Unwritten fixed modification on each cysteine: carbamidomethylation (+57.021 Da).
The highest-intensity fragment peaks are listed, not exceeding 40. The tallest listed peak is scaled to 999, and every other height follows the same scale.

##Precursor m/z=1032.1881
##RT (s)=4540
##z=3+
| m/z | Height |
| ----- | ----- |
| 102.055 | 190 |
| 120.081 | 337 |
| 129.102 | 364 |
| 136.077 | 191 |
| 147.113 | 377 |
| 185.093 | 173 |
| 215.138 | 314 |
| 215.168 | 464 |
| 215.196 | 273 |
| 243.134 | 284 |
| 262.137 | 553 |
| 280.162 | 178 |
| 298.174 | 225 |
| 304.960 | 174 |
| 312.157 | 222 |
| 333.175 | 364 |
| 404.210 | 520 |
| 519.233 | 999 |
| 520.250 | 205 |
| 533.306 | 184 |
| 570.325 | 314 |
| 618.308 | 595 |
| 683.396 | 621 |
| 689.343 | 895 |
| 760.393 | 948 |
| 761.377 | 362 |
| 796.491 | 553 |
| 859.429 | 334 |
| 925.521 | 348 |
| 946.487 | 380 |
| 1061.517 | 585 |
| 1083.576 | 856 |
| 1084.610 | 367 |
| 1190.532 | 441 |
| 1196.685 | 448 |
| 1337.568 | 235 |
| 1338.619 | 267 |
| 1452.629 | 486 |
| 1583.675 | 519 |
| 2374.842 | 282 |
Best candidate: AGVKDVILESAITTIMDFEDSVAAVDAADK
Conf.: 99%
Chemical formula: C134H220N32O49S
Explained intensity: 71%
Bond coverage: 18 of 29
Order not fixed by the main ion series: A1-V6, S10-I12, T13-I15, D17-F18, S21-V22
Identified fragments:
ion	m/z
y1	147.113
y2	262.137
y3	333.175
y4	404.210
y5	519.233
y6	618.308
y7	689.343
y8	760.393
y10	946.487
y11	1061.517
y12	1190.532
y14	1452.629
y15	1583.675
b6	570.325
b7	683.396
b8	796.491
b9	925.521
b12	1196.685
y1-H2O	129.102
b11-H2O++	533.306
int(IT)	215.138
int(LE)	243.134
imm(E)	102.055
imm(F)	120.081

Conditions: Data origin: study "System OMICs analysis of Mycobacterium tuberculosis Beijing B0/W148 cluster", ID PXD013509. Source species: Mycobacterium tuberculosis. Experimental condition: material: cells; medium: Middlebrook 7H9 with OADC; extract: whole-cell lysate, in-gel trypsin digest. Cleavage enzyme: trypsin. The peptides were measured on Q Exactive.